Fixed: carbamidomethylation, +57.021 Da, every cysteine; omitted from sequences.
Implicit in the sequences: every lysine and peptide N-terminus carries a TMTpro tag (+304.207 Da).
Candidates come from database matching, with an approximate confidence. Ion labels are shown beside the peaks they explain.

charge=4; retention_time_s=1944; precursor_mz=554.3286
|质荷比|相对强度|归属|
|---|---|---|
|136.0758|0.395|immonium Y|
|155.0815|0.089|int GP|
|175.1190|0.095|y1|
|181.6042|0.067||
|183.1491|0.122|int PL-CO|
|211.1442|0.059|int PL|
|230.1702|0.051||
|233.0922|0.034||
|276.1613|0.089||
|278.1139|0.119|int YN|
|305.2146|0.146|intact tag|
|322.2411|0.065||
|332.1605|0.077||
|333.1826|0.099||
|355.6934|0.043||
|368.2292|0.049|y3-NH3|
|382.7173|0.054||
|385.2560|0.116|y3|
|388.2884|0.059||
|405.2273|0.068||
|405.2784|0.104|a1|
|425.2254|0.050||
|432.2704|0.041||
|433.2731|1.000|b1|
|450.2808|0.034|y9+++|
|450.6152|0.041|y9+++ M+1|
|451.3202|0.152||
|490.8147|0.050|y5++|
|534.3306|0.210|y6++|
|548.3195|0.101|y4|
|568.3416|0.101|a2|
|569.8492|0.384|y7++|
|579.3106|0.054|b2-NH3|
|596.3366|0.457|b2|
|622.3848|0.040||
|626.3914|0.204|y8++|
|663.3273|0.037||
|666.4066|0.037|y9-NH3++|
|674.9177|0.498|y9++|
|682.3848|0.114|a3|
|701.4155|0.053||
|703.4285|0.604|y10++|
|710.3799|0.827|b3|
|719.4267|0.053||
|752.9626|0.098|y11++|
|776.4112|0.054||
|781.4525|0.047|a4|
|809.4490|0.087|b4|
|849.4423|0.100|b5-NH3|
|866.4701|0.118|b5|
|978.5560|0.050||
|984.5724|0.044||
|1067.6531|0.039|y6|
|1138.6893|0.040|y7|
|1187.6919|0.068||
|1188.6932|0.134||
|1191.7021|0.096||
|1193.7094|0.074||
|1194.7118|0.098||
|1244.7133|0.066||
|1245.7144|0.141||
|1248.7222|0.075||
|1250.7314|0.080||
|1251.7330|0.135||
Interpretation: QYNVGPLASKYPLR 0.99
Theoretical neutral mass: 2213.2818 Da
Precursor mass error: +1.6 ppm
Matched intensity: 74%
Backbone bonds with an ion: 12 of 13
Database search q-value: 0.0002
Organism: Mus musculus
Measured neutral mass: 2213.285 Da
Residues whose order the peaks leave open: P12-L13

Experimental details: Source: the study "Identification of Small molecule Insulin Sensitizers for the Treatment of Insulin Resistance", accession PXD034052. Sample organism: Mus musculus. Conditions of this sample: multiplex: pooled TMTpro-16plex channels of mixed experimental conditions. The digest was prepared with trypsin. The instrument was Orbitrap Eclipse, and the fragmentation method was HCD.